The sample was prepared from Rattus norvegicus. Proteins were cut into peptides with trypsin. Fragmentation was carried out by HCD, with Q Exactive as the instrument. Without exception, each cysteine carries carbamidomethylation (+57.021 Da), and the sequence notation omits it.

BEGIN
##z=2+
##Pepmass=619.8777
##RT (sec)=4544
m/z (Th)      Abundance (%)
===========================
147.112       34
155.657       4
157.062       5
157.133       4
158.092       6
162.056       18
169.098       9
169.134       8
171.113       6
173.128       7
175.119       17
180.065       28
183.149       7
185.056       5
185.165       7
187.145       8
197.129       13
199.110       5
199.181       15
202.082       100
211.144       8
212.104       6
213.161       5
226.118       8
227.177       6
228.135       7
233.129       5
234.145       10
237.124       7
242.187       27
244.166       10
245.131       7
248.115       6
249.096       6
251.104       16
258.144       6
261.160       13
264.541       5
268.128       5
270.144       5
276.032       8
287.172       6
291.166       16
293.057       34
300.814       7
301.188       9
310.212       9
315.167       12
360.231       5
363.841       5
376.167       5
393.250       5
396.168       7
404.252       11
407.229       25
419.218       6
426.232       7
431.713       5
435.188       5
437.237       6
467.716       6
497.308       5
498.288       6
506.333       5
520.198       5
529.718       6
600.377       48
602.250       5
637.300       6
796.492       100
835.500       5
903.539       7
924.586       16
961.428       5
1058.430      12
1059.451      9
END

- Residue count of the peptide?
  The peptide has 12 residues.

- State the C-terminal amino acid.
  Lysine (K).

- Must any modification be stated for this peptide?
  None.

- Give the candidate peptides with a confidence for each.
  SNLKPVPVIGSK (very high, 99%)

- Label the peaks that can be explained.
  147.112 y1, 169.134 internal PV-CO, 171.113 internal IG, 185.056 b2-NH3, 185.165 internal VI-CO, 197.129 internal PV, 202.082 b2, 213.161 internal VI, 228.135 internal NL, 234.145 y2, 242.187 internal LK, 258.144 internal IGS, 287.172 a3, 291.166 y3, 310.212 internal PVI, 315.167 b3, 393.250 internal PVPV, 404.252 y4, 426.232 b4-NH3, 506.333 internal PVPVI, 600.377 y6, 796.492 y8, 835.500 b8, 924.586 y9

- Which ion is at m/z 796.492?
  The signal at m/z 796.492 corresponds to y8, namely the last 8 residues (PVPVIGSK), charge 1+.